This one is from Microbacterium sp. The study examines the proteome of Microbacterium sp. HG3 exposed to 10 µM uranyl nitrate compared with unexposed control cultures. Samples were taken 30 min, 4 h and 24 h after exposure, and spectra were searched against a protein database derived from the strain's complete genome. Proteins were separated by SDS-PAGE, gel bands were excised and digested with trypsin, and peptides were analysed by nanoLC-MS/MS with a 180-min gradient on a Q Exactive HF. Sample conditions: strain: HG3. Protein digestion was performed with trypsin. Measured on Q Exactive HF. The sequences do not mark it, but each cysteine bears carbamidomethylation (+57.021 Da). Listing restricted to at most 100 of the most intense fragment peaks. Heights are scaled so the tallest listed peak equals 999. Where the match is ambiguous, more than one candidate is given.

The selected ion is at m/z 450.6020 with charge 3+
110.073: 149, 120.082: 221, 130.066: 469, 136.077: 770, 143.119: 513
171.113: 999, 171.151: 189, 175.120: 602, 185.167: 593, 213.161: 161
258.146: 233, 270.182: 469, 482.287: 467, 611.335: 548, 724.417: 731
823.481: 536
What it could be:
- SGIVAVVLEGHLR: almost certain
Mass error: +1.1 ppm
Explained intensity: 78%
Bonds covered: 6 of 12
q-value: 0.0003
Precursor neutral mass: 1348.784 Da
Residues the ladder does not order: S1-I3, V4-V6, G10-L12
Labelled peaks: 175.120 y1 +R, 482.287 y4 +GHL, 611.335 y5 +E, 724.417 y6 +L, 823.481 y7 +V, 258.146 b3 +SGI, 143.119 int(GI-28), 171.113 int(GI), 185.167 int(IV-28), 213.161 int(IV), 270.182 int(GIV), 110.073 imm(H)